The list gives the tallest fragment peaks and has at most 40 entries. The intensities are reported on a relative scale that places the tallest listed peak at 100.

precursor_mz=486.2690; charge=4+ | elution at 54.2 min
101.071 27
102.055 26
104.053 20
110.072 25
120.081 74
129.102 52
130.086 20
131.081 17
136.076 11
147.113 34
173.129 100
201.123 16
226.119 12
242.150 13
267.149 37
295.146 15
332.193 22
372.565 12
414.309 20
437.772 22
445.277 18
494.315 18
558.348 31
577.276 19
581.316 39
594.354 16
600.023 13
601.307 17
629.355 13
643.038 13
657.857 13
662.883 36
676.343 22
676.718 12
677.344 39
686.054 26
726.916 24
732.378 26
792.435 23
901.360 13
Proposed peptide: TVSAMQHVLQRTIRCAK (probable)
Modified residues: none; Elemental formula: C81H144N28O23S2; Precursor error: +3.5 ppm; Matched intensity: 43%; Cleavages seen: 6 of 16; Protein's organism: Mus musculus; Neutral mass: 1941.047 Da; Residues the ladder does not order: T1-V2, S3-A4, V8-A16
Peak identities:
- 173.13: a2
- 129.10: y1-18
- 581.32: y15^3
- 662.88: y11^2
- 147.11: y1
- 101.07: immonium Q
- 110.07: immonium H
- 726.92: y12^2
- 792.44: y13^2
- 104.05: immonium M
- 130.09: y1-17
- 594.35: y10^2
- 201.12: b2

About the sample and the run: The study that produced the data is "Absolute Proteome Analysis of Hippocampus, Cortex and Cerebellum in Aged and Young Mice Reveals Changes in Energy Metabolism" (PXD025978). In terms of species, the sample is from Mus musculus. Label-free total protein approach proteomics comparing young (1 month) and aged (22 month) mouse brains. Hippocampus, frontal cortex and cerebellum from five animals per age group were analysed to assess age-related changes in energy metabolism and neurotransmission proteins. The sample: strain: C57BL/10J; extract: SDS lysate, MED FASP LysC and trypsin digest. Cleaved with trypsin. Instrument: Q Exactive HF; fragmentation: HCD.